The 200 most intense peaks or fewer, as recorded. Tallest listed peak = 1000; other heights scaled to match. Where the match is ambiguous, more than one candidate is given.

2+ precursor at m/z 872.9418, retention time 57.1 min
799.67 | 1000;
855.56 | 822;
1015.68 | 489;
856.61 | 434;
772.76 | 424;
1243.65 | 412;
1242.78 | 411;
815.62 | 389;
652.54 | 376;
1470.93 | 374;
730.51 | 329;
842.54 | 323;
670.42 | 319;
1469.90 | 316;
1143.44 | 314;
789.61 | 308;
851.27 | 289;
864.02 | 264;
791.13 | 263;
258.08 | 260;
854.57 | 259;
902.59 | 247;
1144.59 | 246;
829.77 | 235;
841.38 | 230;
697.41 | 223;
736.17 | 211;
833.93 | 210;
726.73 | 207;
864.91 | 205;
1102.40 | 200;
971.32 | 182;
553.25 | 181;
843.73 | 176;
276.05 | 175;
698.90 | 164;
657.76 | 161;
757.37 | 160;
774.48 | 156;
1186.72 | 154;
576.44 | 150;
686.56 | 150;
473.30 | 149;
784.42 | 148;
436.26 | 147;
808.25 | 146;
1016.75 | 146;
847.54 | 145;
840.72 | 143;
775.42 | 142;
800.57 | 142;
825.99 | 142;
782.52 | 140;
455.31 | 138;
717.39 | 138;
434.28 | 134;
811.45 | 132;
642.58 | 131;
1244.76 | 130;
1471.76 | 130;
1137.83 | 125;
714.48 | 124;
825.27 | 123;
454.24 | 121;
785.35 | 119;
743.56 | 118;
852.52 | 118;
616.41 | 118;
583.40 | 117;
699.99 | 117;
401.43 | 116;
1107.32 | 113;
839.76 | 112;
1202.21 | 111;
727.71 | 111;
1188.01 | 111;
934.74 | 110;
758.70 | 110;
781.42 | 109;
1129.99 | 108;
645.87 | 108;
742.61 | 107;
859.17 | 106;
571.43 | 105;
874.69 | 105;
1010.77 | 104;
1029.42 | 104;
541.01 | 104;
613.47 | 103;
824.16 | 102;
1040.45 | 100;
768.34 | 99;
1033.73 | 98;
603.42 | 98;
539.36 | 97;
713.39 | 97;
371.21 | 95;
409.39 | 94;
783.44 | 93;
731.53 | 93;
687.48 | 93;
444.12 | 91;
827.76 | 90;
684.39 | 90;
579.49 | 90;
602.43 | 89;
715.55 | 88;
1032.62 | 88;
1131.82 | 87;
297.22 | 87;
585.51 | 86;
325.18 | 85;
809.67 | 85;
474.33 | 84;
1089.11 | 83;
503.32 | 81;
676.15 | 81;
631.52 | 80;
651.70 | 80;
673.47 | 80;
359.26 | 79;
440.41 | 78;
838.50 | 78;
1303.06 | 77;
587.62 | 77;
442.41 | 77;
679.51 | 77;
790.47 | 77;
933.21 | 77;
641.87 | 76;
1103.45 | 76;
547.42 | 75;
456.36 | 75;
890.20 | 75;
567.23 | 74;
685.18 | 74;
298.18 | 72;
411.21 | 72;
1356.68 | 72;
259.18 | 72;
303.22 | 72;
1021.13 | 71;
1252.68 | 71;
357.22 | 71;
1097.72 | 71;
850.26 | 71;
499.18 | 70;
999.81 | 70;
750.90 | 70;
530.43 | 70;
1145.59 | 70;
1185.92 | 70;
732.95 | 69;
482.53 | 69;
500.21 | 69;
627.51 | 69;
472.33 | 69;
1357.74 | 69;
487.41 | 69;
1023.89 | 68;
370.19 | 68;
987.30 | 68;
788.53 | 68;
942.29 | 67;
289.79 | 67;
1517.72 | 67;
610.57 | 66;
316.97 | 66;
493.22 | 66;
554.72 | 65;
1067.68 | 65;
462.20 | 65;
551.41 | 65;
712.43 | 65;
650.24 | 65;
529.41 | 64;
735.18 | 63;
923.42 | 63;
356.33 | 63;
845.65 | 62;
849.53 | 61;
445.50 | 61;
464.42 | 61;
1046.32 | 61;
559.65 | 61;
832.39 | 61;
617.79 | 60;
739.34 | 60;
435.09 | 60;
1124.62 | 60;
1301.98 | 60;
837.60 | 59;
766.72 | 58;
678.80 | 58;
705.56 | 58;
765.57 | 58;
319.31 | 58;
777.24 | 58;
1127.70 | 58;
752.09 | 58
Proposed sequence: SLDKDGTGQIQVNIQE
P(correct): 0.99
Not ruled out: none in contention
Formula: C72H121N21O29; Error: +2.9 ppm; Cleavages seen: 11 of 15; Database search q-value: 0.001; Protein match: Calpain small subunit 1 (CAPNS1, P04632); Protein positions: 245-260; Measured neutral mass: 1743.869 Da; Peptide ends: one end was not made by the enzyme
Interpreted peaks: {"503.32": "y4", "602.43": "y5", "730.51": "y6", "1186.72": "y11", "829.77": "y15²⁺", "616.41": "b6", "717.39": "b7", "774.48": "b8", "902.59": "b9", "1015.68": "b10", "1242.78": "b12", "1469.90": "b14", "799.67": "b15²⁺", "864.02": "precursor-H2O²⁺", "731.53": "y6 iso1", "1016.75": "b10 iso1"}

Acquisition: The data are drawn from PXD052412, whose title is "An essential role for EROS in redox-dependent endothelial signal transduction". Sampled organism(s): Homo sapiens. Conditions of this sample: strain: HUVEC; material: cells. Proteins were digested with trypsin. Run on LTQ Orbitrap Elite, fragmented with CID. MS2 resolution: low (0.5 m/z tolerance).